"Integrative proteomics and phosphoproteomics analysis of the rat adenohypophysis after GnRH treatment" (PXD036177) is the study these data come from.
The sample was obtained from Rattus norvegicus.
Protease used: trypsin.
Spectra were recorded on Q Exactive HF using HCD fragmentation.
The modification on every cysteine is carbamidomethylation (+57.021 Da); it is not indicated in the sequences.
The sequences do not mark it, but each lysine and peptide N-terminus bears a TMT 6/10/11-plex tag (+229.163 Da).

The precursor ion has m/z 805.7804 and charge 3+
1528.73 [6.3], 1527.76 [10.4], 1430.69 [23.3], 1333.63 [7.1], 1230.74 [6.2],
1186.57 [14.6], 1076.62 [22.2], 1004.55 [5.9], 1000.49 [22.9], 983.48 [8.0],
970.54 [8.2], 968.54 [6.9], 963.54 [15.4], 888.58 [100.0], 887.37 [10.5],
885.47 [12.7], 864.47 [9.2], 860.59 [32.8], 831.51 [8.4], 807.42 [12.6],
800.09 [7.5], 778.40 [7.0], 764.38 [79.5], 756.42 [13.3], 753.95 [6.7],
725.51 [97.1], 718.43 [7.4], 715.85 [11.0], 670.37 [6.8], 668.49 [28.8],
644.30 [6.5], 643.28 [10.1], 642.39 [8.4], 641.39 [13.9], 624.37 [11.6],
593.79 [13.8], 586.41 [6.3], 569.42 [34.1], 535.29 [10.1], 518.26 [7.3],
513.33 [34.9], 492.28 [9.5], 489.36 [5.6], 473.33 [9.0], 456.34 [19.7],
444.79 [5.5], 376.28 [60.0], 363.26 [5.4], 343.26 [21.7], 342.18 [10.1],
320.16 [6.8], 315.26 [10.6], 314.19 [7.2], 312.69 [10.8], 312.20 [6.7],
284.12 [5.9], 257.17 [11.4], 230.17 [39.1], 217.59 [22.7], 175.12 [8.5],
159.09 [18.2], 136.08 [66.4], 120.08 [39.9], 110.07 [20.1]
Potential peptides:
#1 ILLVGYPPFWDEDQHK - 99%
Mods: only the fixed ones | Formula: C110[13C]8H173N23[15N]2O29 | Precursor error: +6.4 ppm | Bonds covered: 15 of 15 | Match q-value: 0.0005
Peak labels: 376.28 -> y1; 513.33 -> y2; 257.17 -> y2 2+; 641.39 -> y3; 756.42 -> y4; 885.47 -> y5; 1000.49 -> y6; 1186.57 -> y7; 593.79 -> y7 2+; 1333.63 -> y8; 1430.69 -> y9; 715.85 -> y9 2+; 1527.76 -> y10; 764.38 -> y10 2+; 343.26 -> b1; 456.34 -> b2; 569.42 -> b3; 668.49 -> b4; 725.51 -> b5; 888.58 -> b6; 624.37 -> y3-NH3; 312.69 -> y3-NH3 2+; 315.26 -> a1; 860.59 -> a6; 800.09 -> precursor-NH3 3+; 320.16 -> internal VGY; 342.18 -> internal PPF; 110.07 -> Imm-H; 120.08 -> Imm-F; 136.08 -> Imm-Y; 159.09 -> Imm-W; 230.17 -> intact tag